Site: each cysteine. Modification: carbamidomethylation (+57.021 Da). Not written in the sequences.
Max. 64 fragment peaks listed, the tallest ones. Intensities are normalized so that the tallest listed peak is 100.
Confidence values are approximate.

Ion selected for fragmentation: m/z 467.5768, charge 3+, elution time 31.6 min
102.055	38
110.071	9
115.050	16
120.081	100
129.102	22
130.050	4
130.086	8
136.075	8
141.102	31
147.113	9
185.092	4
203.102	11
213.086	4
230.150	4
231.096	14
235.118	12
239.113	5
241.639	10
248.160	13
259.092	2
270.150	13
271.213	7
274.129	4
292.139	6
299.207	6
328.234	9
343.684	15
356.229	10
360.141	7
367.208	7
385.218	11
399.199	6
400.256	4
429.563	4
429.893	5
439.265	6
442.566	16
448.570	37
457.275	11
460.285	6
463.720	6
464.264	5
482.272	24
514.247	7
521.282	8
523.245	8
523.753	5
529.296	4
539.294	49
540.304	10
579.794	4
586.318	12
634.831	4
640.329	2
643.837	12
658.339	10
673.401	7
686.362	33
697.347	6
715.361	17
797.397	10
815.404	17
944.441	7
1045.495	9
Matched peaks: 147.113 (y1), 248.160 (y2), 385.218 (y3), 482.272 (y4), 241.639 (y4^2+), 539.294 (y5), 270.150 (y5^2+), 686.362 (y6), 343.684 (y6^2+), 815.404 (y7), 944.441 (y8), 1045.495 (y9), 523.245 (y9^2+), 579.794 (y10^2+), 356.229 (b2), 457.275 (b3), 586.318 (b4), 715.361 (b5), 129.102 (y1-H2O), 130.086 (y1-NH3), 230.150 (y2-H2O), 367.208 (y3-H2O), 464.264 (y4-H2O), 521.282 (y5-H2O), 797.397 (y7-H2O), 399.199 (y7-H2O^2+), 463.720 (y8-H2O^2+), 514.247 (y9-H2O^2+), 439.265 (b3-H2O), 697.347 (b5-H2O), 328.234 (a2), 203.102 (internal TE-CO), 213.086 (internal TE-H2O), 231.096 (internal TE), 235.118 (internal PH), 239.113 (internal HT), 259.092 (internal EE), 292.139 (internal GPH), 360.141 (internal TEE), 102.055 (E immonium), 110.071 (H immonium), 120.081 (F immonium)
Shortlist:
* K[+114.0429]LTEEFGPHTK (secure, 99%)
Observed mass: 1399.709 Da | Residues whose order the peaks leave open: none

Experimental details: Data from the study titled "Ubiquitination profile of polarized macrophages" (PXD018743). Origin (species): Mus musculus. Sample details: material: macrophages; treatment: lipopolysaccharide; extract: K-ε-GG ubiquitin remnant peptide enrichment. Digestion was done with trypsin. Instrument: Q Exactive (fragmentation by HCD).